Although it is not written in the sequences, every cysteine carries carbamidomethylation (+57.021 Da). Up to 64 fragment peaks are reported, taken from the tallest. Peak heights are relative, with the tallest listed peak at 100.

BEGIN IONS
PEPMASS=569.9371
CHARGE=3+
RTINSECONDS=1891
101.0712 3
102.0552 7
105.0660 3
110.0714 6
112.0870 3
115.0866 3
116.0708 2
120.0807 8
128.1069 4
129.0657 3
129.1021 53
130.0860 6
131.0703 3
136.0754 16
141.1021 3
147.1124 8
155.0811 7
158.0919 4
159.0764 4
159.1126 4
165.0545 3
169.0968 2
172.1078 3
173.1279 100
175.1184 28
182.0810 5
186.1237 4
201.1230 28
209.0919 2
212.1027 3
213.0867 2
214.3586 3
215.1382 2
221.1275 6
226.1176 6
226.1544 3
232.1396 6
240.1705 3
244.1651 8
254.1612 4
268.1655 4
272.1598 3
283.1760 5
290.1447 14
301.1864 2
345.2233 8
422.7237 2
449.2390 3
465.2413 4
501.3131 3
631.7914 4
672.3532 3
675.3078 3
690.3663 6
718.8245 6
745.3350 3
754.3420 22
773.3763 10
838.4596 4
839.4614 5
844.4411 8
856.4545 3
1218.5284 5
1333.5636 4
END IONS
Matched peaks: 102.06 imm(E), 112.09 imm(R-NH3), 158.09 y1-NH3, 159.08 internal AS, 173.13 a2, 175.12 y1, 201.12 b2, 244.17 a3, 254.16 internal RP, 272.16 b3, 290.14 y2, 465.24 y8++, 631.79 y11++, 675.31 y12++, 718.82 y13++, 745.34 y14-H2O++, 754.34 y14++, 773.38 y7
Leading candidate: SIASSSMDRPVSAEDR
Assignment confidence: firm, 99%
Modified residues: none | Formula: C67H114N22O28S | Calculated mass: 1706.7894 Da | Error: +0.1 ppm | Protein: Centriole and centriolar satellite protein OFD1 (Ofd1, Q80Z25) | Location: 682-697 | Protein's organism: Mus musculus | Neutral mass: 1706.789 Da | Stretches of unproven order: S1-I2, S6-D8, P10-E14

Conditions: Sample from Mus musculus. Sample details: strain: Fh1-/- clone 1 cell line; material: cells; genotype: Fh1 knockout; time: 48 hours culture; extract: RIME immunoprecipitation, on-bead tryptic digest. The digestion used trypsin. Peptides were fragmented with HCD and the spectra were recorded on Q Exactive HF.